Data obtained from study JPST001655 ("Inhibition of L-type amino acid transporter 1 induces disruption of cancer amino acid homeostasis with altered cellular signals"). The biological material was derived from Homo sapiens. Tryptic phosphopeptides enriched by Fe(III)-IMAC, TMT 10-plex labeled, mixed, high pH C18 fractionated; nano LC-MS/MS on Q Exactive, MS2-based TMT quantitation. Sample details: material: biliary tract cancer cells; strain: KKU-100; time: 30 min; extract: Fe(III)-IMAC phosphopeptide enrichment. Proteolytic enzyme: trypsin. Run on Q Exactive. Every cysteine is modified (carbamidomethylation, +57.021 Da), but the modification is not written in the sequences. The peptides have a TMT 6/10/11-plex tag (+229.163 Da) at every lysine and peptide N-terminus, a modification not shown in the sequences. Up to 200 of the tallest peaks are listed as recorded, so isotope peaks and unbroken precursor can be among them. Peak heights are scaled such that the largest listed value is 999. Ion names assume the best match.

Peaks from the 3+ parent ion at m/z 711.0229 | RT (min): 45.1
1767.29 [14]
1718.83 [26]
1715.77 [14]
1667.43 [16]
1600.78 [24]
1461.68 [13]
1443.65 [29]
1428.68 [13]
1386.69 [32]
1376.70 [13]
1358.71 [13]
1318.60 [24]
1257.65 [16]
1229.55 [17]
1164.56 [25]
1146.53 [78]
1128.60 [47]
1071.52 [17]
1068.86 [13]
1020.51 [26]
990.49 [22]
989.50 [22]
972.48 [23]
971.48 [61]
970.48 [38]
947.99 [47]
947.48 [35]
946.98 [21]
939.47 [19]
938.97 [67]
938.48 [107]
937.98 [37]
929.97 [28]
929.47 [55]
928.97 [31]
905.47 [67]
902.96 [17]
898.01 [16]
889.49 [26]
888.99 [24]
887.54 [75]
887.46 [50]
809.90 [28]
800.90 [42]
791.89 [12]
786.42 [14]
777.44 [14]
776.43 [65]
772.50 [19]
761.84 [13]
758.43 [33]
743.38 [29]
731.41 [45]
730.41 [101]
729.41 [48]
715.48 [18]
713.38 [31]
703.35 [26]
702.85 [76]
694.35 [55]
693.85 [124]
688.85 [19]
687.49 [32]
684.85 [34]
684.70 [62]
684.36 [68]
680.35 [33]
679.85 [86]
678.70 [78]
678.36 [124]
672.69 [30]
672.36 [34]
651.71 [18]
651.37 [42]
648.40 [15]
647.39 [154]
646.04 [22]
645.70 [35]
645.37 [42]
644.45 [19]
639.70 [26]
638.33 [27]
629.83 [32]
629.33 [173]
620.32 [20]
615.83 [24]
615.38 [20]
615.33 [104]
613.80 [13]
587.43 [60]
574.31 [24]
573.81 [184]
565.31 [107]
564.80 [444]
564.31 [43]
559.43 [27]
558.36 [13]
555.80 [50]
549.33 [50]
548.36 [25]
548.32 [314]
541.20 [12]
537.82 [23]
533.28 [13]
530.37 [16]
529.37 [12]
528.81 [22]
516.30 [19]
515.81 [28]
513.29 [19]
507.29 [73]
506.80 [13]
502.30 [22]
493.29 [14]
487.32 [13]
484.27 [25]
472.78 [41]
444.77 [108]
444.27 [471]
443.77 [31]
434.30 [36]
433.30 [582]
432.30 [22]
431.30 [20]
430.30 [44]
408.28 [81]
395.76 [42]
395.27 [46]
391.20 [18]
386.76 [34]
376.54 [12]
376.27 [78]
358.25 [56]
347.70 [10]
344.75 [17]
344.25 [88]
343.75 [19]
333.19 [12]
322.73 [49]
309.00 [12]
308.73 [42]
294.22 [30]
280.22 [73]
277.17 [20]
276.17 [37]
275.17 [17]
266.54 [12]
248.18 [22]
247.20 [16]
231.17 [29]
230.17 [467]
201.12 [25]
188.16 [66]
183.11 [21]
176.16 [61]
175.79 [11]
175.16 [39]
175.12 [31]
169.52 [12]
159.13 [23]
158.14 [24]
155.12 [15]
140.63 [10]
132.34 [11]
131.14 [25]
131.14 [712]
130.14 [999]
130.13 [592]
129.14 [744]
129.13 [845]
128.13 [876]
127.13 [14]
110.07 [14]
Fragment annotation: 127.13: reporter ion; 128.13: reporter ion; 129.13: reporter ion; 129.14: reporter ion; 130.13: reporter ion; 130.14: reporter ion; 131.14: reporter ion; 131.14: reporter ion; 230.17: cleaved tag; 231.17: cleaved tag isotope; 294.22: b1 2+; 322.73: b2 2+; 358.25: b3 2+; 376.27: y1; 386.76: b4 2+; 433.30: y2; 434.30: y2 isotope; 444.27: b5 2+; 444.77: b5 2+ isotope; 472.78: b6 2+; 507.29: b7-H3PO4 2+; 548.32: y3; 549.33: y3 isotope; 559.43: a1; 564.80: b8-H3PO4 2+; 565.31: b8-H3PO4 2+ isotope; 587.43: b1; 613.80: b8 2+; 629.33: b9-H3PO4 2+; 629.83: b9-H3PO4 2+ isotope; 644.45: b2; 647.39: y4; 648.40: y4 isotope; 678.36: prec-H3PO4 3+; 678.70: prec-H3PO4 3+ isotope; 687.49: a3; 693.85: b10-H3PO4 2+; 694.35: b10-H3PO4 2+ isotope; 715.48: b3; 743.38: b11-H3PO4 2+; 758.43: y5-H2O; 772.50: b4; 776.43: y5; 777.44: y5 isotope; 800.90: b12-H3PO4 2+; 887.46: y6-H2O; 887.54: b5; 905.47: y6; 1020.51: y7; 1128.60: b8-H3PO4; 1257.65: b9-H3PO4; 1318.60: y11-H3PO4; 1386.69: b10-H3PO4; 1600.78: b12-H3PO4
Assignment: KGAGDGS(ph)DEEVDGK, 0.99
Calculated monoisotopic mass: 2130.0450 Da; Bond coverage: 13 of 13; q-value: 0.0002; Precursor neutral mass: 2130.047 Da; Stretches of unproven order: none